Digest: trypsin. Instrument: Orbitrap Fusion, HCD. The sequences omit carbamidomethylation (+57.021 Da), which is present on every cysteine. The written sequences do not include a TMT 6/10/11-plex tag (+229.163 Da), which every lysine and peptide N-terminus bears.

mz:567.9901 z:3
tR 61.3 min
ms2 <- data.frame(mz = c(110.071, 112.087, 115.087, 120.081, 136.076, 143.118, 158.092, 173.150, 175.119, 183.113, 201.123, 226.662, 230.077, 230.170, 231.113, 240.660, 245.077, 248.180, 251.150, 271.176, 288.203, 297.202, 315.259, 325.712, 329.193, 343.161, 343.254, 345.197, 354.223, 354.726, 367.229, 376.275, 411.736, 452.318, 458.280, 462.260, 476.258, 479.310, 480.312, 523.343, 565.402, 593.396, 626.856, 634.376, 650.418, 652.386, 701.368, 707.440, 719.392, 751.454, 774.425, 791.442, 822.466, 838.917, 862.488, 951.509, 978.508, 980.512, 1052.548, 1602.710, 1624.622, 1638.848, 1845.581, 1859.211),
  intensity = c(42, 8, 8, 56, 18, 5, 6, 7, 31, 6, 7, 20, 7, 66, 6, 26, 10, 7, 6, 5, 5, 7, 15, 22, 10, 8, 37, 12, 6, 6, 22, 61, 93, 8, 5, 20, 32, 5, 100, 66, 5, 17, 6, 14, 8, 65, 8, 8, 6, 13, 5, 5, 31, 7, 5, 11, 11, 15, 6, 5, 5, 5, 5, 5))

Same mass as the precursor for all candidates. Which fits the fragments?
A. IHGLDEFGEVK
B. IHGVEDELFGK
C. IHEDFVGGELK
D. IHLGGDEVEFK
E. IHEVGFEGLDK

Option D: IHLGGDEVEFK. Matches (b and y ions) = 7 for A, 6 for B, 4 for C, 18 for D and 5 for E.

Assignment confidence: 0.99
Explained peaks:
110.071 imm(H)
120.081 imm(F)
230.077 internal GGD
230.170 cleaved tag
240.660 b2^2
245.077 internal DE
251.150 internal HL
297.202 b3^2
315.259 a1
325.712 b4^2
343.161 internal LGGD
343.254 b1
354.223 b5^2
367.229 y4-18^2
376.275 y1
411.736 b6^2
452.318 a2
476.258 b7^2
480.312 b2
523.343 y2
565.402 a3
593.396 b3
634.376 y3-18
650.418 b4
652.386 y3
707.440 b5
751.454 y4
822.466 b6
862.488 y5-18
951.509 b7
1052.548 y7